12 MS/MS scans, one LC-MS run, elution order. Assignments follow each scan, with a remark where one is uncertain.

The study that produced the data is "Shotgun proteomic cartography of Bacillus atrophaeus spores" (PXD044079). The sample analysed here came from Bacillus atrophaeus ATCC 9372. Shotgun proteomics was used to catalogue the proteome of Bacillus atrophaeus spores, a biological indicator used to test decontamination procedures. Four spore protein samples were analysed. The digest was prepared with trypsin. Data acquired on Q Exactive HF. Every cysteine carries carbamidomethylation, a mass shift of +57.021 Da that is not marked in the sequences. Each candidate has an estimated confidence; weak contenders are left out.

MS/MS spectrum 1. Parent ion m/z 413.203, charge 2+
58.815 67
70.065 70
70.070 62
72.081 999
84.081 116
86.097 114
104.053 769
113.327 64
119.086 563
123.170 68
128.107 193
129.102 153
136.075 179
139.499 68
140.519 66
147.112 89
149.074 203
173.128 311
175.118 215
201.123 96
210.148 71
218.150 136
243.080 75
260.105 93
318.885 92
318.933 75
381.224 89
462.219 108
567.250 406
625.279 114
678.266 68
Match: VTYDEAK
Assignment confidence: 99%
Competing matches: none in contention
Explained intensity: 40%
Bond coverage: 4 of 6
Measured neutral mass: 824.391 Da
Assignments: {"72.081": "imm(V)", "84.081": "imm(K-NH3)", "129.102": "y1-H2O+", "136.075": "imm(Y)", "147.112": "y1+", "173.128": "a2+", "201.123": "b2+", "218.150": "y2+", "462.219": "y4+", "625.279": "y5+"}

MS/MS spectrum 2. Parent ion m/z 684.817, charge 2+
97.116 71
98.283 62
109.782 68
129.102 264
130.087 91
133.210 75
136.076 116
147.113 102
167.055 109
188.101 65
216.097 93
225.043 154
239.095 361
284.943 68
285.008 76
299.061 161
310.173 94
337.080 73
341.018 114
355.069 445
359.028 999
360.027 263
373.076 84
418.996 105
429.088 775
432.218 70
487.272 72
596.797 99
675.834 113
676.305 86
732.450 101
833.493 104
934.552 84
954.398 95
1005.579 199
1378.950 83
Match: KANTDDVDEAYK
Assignment confidence: 90%
Competing matches: none in contention
Explained intensity: 14%
Bond coverage: 3 of 11
Measured neutral mass: 1367.619 Da
Assignments: {"129.102": "y1-H2O+", "130.087": "y1-NH3+", "136.076": "imm(Y)", "147.113": "y1+", "310.173": "y2+", "676.305": "precursor-NH3++", "954.398": "y8+"}

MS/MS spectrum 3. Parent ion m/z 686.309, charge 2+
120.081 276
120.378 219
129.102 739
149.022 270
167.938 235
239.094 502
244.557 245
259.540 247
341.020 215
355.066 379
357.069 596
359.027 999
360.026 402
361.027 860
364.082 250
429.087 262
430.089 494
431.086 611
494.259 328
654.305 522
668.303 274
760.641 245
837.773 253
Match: KTM[+15.9949]SDSPDFAEK
Assignment confidence: 60%
Competing matches: none in contention
Measured neutral mass: 1370.603 Da
Assignments: {"120.081": "imm(F)", "129.102": "y1-H2O+", "494.259": "y4+", "654.305": "precursor-CH4SO++"}

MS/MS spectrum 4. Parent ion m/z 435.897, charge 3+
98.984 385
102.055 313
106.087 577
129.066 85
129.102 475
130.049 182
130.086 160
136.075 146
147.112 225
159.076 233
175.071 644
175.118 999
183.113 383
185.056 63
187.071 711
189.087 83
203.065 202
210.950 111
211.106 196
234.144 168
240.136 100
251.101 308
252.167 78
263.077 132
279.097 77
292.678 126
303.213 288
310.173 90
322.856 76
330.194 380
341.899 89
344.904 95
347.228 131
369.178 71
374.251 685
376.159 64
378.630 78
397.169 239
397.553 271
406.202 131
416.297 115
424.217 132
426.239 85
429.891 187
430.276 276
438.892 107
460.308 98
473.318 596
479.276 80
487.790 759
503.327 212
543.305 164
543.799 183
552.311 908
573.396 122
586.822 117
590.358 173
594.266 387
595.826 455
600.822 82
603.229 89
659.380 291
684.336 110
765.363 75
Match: DSEDRLSSLKR
Assignment confidence: 99%
Competing matches: none in contention
Explained intensity: 42%
Bond coverage: 10 of 10
Measured neutral mass: 1304.669 Da
Assignments: {"102.055": "imm(E)", "175.071": "a2+", "175.118": "y1+", "185.056": "b2-H2O+", "203.065": "b2+", "252.167": "y4++", "303.213": "y2+", "397.553": "y10+++", "416.297": "y3+", "429.891": "precursor-H2O+++", "430.276": "y7++", "479.276": "y8-NH3++", "487.790": "y8++", "503.327": "y4+", "543.305": "y9-H2O++", "543.799": "y9-NH3++", "552.311": "y9++", "586.822": "y10-H2O++", "590.358": "y5+", "595.826": "y10++", "603.229": "b5+"}

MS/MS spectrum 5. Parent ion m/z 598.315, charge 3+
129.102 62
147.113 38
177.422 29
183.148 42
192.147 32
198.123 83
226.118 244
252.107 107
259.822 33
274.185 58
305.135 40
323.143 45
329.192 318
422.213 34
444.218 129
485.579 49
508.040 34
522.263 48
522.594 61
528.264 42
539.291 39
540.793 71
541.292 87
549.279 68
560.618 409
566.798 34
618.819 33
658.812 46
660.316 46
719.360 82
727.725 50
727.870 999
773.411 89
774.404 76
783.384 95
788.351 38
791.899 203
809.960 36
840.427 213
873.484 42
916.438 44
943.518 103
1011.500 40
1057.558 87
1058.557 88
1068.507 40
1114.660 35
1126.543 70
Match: IPQPIRGDKGATDDGPR
Assignment confidence: 90%
Competing matches: none in contention
Explained intensity: 63%
Bond coverage: 7 of 16
Measured neutral mass: 1791.923 Da
Assignments: {"183.148": "a2+", "198.123": "PQ-CO internal", "226.118": "PQ internal", "329.192": "y3+", "444.218": "y4+", "485.579": "y14+++", "528.264": "y15+++", "539.291": "PIRGD internal", "560.618": "y16+++", "719.360": "y14-NH3++", "727.870": "y14++", "783.384": "y15-NH3++", "788.351": "y8+", "791.899": "y15++", "840.427": "y16++", "916.438": "y9+"}
Probably co-isolated: HNAVIEGAEVR (2+), giving b2+ 252.107, y2+ 274.185, b3+ 323.143, b4+ 422.213, y7+ 773.411, y9+ 943.518, y10+ 1057.558

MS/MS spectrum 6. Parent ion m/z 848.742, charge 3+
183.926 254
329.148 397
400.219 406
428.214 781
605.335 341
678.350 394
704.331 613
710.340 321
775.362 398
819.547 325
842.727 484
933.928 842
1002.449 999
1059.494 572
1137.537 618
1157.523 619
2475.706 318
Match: AGAEVIHGSLSDIHTSGHGGQEEQK
Assignment confidence: 90%
Competing matches: none in contention
Explained intensity: 75%
Bond coverage: 7 of 24
Measured neutral mass: 2543.204 Da
Assignments: {"329.148": "b4+", "400.219": "a5+", "428.214": "b5+", "678.350": "b7+", "704.331": "y13++", "775.362": "y7+", "842.727": "precursor-H2O+++", "933.928": "y18++", "1002.449": "y19++", "1137.537": "b12+", "1157.523": "y11+"}

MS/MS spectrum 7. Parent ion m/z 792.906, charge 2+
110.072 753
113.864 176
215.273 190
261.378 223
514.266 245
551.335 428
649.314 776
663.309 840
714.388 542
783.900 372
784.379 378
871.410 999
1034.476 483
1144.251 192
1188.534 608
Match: RIEDELDYPGHIK
Assignment confidence: 90%
Competing matches: none in contention
Explained intensity: 89%
Bond coverage: 5 of 12
Measured neutral mass: 1583.797 Da
Assignments: {"110.072": "imm(H)", "514.266": "b4+", "551.335": "y5+", "649.314": "y11-H2O++", "663.309": "b11++", "714.388": "y6+", "783.900": "precursor-H2O++", "784.379": "precursor-NH3++", "871.410": "b7+", "1034.476": "b8+", "1188.534": "b10+"}

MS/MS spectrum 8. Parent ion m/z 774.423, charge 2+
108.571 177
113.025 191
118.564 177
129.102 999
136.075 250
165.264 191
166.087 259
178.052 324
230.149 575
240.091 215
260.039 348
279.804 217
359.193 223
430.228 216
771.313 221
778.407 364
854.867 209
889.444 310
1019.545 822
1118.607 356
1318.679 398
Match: TKEAVLQAGFQVEK
Assignment confidence: 90%
Competing matches: none in contention
Explained intensity: 61%
Bond coverage: 5 of 13
Measured neutral mass: 1546.831 Da
Assignments: {"129.102": "y1-H2O+", "230.149": "b2+", "359.193": "b3+", "430.228": "b4+", "778.407": "y7+", "889.444": "y8-NH3+", "1019.545": "y9+", "1118.607": "y10+", "1318.679": "y12+"}

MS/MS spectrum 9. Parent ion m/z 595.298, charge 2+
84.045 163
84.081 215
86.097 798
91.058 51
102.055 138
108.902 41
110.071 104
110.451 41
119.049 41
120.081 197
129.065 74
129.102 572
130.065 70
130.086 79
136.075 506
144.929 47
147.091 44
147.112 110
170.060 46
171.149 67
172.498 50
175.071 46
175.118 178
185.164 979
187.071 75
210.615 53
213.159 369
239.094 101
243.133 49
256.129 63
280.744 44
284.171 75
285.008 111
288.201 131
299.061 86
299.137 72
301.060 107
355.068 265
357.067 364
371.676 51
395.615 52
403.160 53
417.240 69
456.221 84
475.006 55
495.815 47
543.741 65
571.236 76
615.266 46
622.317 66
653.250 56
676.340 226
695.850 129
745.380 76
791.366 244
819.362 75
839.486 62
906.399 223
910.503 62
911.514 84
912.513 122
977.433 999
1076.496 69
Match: LVADDCVEIR
Assignment confidence: 99%
Competing matches: none in contention
Explained intensity: 48%
Bond coverage: 8 of 9
Measured neutral mass: 1188.581 Da
Assignments: {"84.045": "imm(E-H2O)", "86.097": "imm(L/I)", "102.055": "imm(E)", "175.118": "y1+", "185.164": "a2+", "187.071": "AD internal", "213.159": "b2+", "243.133": "EI internal", "288.201": "y2+", "417.240": "y3+", "676.340": "y5+", "791.366": "y6+", "906.399": "y7+", "977.433": "y8+", "1076.496": "y9+"}

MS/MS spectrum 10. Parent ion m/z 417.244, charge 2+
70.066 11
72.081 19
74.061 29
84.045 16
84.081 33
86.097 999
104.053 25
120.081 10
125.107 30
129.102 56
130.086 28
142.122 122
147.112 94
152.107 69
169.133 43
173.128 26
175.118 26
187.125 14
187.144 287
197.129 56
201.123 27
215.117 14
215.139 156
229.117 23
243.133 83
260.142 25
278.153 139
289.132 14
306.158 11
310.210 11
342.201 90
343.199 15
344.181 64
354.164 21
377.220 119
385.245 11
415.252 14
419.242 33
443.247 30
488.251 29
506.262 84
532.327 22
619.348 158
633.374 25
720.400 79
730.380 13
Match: LTIEVMK
Assignment confidence: 50%
Competing matches: ITIEVMK, 50%
Measured neutral mass: 832.473 Da
Assignments under the best match: {"72.081": "imm(V)", "74.061": "imm(T)", "84.045": "imm(E-H2O)", "84.081": "imm(K-NH3)", "86.097": "imm(L/I)", "104.053": "imm(M)", "129.102": "y1-H2O+", "130.086": "y1-NH3+", "147.112": "y1+", "187.144": "a2+", "197.129": "b2-H2O+", "215.139": "b2+", "229.117": "EV internal", "243.133": "IE internal", "260.142": "y2-H2O+", "278.153": "y2+", "310.210": "b3-H2O+", "342.201": "IEV internal", "344.181": "TIE internal", "377.220": "y3+", "443.247": "TIEV internal", "488.251": "y4-H2O+", "506.262": "y4+", "619.348": "y5+", "720.400": "y6+"}
Probably co-isolated: LSTLLMR (2+), giving y1+ 175.118, b2+ 201.123, y2+ 306.158, b4+ 415.252, y3+ 419.242, y4+ 532.327, y5+ 633.374

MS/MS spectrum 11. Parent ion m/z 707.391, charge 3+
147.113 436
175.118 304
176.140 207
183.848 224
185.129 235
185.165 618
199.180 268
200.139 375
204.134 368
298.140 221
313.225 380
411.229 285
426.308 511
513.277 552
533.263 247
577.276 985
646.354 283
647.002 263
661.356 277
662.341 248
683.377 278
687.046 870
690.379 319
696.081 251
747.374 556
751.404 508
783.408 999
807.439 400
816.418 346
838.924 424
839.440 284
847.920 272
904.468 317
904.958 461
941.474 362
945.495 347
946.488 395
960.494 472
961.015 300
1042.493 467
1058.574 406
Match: IAKLEPEALLTGHGIPM[+15.9949]TGR
Assignment confidence: 90%
Competing matches: none in contention
Explained intensity: 45%
Bond coverage: 9 of 19
Measured neutral mass: 2119.151 Da
Assignments: {"175.118": "y1+", "185.129": "b2+", "298.140": "PEA internal", "313.225": "b3+", "426.308": "b4+", "513.277": "y5-CH4SO+", "577.276": "y5+", "661.356": "y13-H2O++", "747.374": "y7+", "751.404": "y15-CH4SO++", "783.408": "y15++", "838.924": "y16-H2O++", "847.920": "y16++", "904.468": "y17++", "941.474": "y9+", "1042.493": "y10+"}

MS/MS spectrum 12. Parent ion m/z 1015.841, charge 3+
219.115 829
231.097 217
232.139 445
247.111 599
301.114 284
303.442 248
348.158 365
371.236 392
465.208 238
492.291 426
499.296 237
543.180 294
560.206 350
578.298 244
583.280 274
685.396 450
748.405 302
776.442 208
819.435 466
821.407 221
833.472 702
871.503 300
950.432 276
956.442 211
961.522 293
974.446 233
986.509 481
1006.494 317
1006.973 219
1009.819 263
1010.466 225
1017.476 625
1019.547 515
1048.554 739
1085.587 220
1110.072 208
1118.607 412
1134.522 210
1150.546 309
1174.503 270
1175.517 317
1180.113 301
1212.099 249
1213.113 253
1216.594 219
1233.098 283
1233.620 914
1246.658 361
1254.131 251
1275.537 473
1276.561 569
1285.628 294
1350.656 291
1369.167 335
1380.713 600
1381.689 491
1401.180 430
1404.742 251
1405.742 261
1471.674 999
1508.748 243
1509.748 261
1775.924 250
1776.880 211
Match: YKDKICTFNDDIQGTGAVSLAAVLSCAK
Assignment confidence: 90%
Competing matches: none in contention
Explained intensity: 18%
Bond coverage: 8 of 27
Measured neutral mass: 3044.501 Da
Assignments: {"465.208": "y4+", "578.298": "y5+", "748.405": "y7+", "819.435": "y8+", "986.509": "y20-H2O++", "1009.819": "precursor-H2O+++", "1019.547": "y10+", "1118.607": "y11+", "1246.658": "y13+", "1369.167": "y26-NH3++", "1404.742": "y15+", "1405.742": "y15+ iso1"}